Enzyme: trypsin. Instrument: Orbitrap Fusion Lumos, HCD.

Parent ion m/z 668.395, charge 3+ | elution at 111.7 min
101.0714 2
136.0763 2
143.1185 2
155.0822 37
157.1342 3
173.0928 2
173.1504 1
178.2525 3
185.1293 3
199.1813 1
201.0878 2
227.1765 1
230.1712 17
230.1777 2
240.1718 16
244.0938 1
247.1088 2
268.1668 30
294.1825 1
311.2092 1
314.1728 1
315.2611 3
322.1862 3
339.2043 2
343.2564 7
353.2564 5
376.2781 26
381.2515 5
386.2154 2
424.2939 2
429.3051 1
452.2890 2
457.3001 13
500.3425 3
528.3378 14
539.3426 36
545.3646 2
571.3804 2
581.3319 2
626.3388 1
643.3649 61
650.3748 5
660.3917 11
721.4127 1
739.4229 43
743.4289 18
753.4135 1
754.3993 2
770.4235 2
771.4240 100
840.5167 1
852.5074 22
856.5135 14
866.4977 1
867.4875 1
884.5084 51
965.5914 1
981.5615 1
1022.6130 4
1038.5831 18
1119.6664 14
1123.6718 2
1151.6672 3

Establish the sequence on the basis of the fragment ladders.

Precursor m/z 668.395, charge 3+, neutral mass 2002.163 Da.

Start at 19.018 (water plus a proton) and follow the y series from the C-terminus:
y1 376.2781: +357.2603 = K(+229.16)
y2 539.3426: +163.0645 = Y
y4 739.4229: +200.0803 = a mass that would fit A + E
y5 852.5074: +113.0845 = L/I
y6 965.5914: +113.0840 = L/I
y7 1022.6130: +57.0216 = G
y8 1119.6664: +97.0534 = P
The gap from the last y ion to the whole peptide (MH+) is 883.50, which corresponds to an unresolved gap

b ions read from the N-terminal end; the starting point is a proton (1.007):
b1 343.2564: +342.2491 = L/I with the terminal +229.16
b2 457.3001: +114.0437 = N
b3 528.3378: +71.0377 = A
b4 643.3649: +115.0271 = D
b5 771.4240: +128.0591 = Q
b6 884.5084: +113.0844 = L/I
b7 981.5615: +97.0531 = P
b8 1038.5831: +57.0216 = G
b9 1151.6672: +113.0841 = L/I

Result: (tmt)-LNADQLPGLL[200.0803 Da]YK(tmt), incomplete where a mass is shown. Any L could be I.

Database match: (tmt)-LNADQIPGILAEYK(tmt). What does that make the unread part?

- AE: calculated 200.080, observed 200.0803
Calculated mass 2002.150 Da; observed 2002.163 Da.

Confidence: 0.99
Identified fragments:
* 101.07 = Q immonium
* 136.08 = Y immonium
* 155.08 = PG internal
* 157.13 = LA-28 internal
* 173.09 = AE-28 internal
* 185.13 = LA internal
* 199.18 = IL-28 internal
* 201.09 = AE internal
* 227.18 = IL internal
* 230.17 = whole tag
* 244.09 = DQ internal
* 268.17 = IPG internal
* 314.17 = LAE internal
* 315.26 = a1
* 339.20 = QIP internal
* 343.26 = b1
* 376.28 = y1
* 381.25 = IPGI internal
* 429.31 = a2
* 452.29 = PGILA internal
* 457.30 = b2
* 500.34 = a3
* 528.34 = b3
* 539.34 = y2
* 581.33 = PGILAE internal
* 626.34 = b4-17
* 643.36 = b4
* 650.37 = y3-18
* 721.41 = y4-18
* 739.42 = y4
* 743.43 = a5
* 753.41 = b5-18
* 754.40 = b5-17
* 771.42 = b5
* 852.51 = y5
* 856.51 = a6
* 866.50 = b6-18
* 867.49 = b6-17
* 884.51 = b6
* 965.59 = y6
* 981.56 = b7
* 1022.61 = y7
* 1038.58 = b8
* 1119.67 = y8
* 1123.67 = a9
* 1151.67 = b9